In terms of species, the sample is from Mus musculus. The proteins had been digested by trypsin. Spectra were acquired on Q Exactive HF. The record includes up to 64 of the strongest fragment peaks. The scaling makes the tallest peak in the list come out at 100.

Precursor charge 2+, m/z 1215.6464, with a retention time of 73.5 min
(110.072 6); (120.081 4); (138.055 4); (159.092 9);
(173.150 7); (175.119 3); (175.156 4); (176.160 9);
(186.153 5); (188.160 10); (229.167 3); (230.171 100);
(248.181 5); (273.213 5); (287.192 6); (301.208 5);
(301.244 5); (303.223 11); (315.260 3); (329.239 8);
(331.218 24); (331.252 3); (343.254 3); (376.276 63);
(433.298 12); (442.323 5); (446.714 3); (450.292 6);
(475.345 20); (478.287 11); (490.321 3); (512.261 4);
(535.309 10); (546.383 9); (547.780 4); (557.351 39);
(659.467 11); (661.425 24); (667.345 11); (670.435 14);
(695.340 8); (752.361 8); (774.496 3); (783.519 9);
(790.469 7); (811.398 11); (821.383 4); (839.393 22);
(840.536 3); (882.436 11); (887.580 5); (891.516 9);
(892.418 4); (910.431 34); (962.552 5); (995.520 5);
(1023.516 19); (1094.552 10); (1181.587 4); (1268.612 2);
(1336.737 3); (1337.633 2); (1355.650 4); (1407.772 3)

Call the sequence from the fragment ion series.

With a charge of 2+, the precursor at m/z 1215.6464 amounts to 2429.278 Da as a neutral molecule.

Series: y; read from: C-terminus; start: water plus a proton (19.018):
y1 376.276: +357.258 = K(+229.16)
y2 475.345: +99.069 = V
y3 661.425: +186.080 = W
y4 790.469: +129.044 = E
y5 891.516: +101.047 = T
y6 962.552: +71.036 = A
y(n) 1336.737: +374.185 = an unread stretch
y(n) 1407.772: +71.035 = A
MH+ exceeds the last y ion by 1022.51, corresponding to an unread stretch

b series, read from the N-terminus, beginning at a proton (1.007):
b1 331.218: +330.211 = T with the terminal +229.16
b2 478.287: +147.069 = F
b3 535.309: +57.022 = G
b4 695.340: +160.031 = C(+57.02)
b5 752.361: +57.021 = G
b6 839.393: +87.032 = S
b7 910.431: +71.038 = A
b8 1023.516: +113.085 = L/I
b9 1094.552: +71.036 = A
b10 1181.587: +87.035 = S
b11 1268.612: +87.025 = S
b12 1355.650: +87.038 = S

The complement of y 962.552 lies 113.09 from b 1355.650: L/I

Assigned peptide [TMT6plex]-TFGC[Carbamidomethyl]GSAIASSSLATEWVK[TMT6plex], theoretical mass 2429.267 Da. Telling L from I takes more than these masses.

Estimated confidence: confident
Fragment matches: 120.081 immonium F; 159.092 immonium W; 230.171 tag ion; 303.223 a1; 331.218 b1; 376.276 y1; 450.292 a2; 475.345 y2; 478.287 b2; 535.309 b3; 661.425 y3; 667.345 a4; 695.340 b4; 752.361 b5; 790.469 y4; 811.398 a6; 821.383 b6-H2O; 839.393 b6; 882.436 a7; 891.516 y5; 892.418 b7-H2O; 910.431 b7; 962.552 y6; 995.520 a8; 1023.516 b8; 1094.552 b9; 1181.587 b10; 1268.612 b11; 1336.737 y10; 1337.633 b12-H2O; 1355.650 b12; 1407.772 y11